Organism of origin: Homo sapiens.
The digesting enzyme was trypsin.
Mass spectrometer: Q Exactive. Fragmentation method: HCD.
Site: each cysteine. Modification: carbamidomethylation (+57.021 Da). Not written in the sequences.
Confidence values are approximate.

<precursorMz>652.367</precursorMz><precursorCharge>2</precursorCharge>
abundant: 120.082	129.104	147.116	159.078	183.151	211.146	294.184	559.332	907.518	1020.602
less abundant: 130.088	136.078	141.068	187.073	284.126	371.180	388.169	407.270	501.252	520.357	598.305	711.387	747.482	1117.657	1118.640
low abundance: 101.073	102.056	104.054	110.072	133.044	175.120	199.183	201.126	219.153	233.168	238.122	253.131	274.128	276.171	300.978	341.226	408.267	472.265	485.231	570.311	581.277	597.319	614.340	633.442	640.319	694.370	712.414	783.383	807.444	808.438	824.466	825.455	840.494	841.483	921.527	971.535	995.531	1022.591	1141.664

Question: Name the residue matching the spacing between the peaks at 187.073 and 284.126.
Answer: The residue mass of proline (P) is 97.053, which matches the gap of 97.053.

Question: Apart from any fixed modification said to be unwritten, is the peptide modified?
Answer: No, there is none to report.

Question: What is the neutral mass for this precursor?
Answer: 1302.719 Da, the result of (m/z minus 1.00728) times 2.

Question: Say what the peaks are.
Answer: 559.33 y9^2; 183.15 PL-CO internal; 907.52 y7; 159.08 a2; 120.08 F immonium; 294.18 y2; 147.12 y1; 1020.60 y8; 211.15 PL internal; 129.10 y1-H2O; 187.07 b2; 1117.66 y9; 407.27 y3; 130.09 y1-NH3; 747.48 y6; 284.13 b3; 501.25 LCNL internal; 371.18 PLC internal; 598.31 PLCNL internal; 388.17 LCN internal; 520.36 y4; 276.17 y2-H2O; 633.44 y5; 133.04 C(cam) immonium; 274.13 LC internal

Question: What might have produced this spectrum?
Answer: DAPLCNLLLFK - 99%

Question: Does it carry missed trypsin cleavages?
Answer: No missed cleavages.